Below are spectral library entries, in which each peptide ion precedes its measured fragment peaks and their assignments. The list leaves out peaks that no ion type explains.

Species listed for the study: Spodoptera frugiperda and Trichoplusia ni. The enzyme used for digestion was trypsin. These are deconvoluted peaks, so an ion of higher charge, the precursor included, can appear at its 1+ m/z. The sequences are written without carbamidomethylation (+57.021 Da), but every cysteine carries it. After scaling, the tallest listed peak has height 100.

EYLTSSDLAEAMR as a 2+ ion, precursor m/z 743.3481
136.076	24 immonium Y
158.092	3 y1-NH3
161.092	3 internal-TS-CO
171.076	6 internal-TS-H2O
175.119	26 y1
187.144	8 internal-LT-CO
189.087	4 internal-TS
197.128	6 internal-LT-H2O
215.139	14 internal-LT
249.160	7 internal-YL-CO
265.118	100 a2
275.103	19 b2-H2O
277.155	4 internal-YL
289.133	4 y2-NH3
293.113	54 b2
306.159	5 y2
377.197	22 y3
388.187	9 b3-H2O
406.197	4 b3
489.234	9 b4-H2O
506.240	12 y4
577.276	20 y5
690.360	38 y6
805.387	16 y7
892.415	29 y8
961.435	4 y9-H2O
979.451	56 y9
1062.484	5 y10-H2O
1080.499	65 y10
1175.571	4 y11-H2O
1193.583	24 y11
Conf.: near certain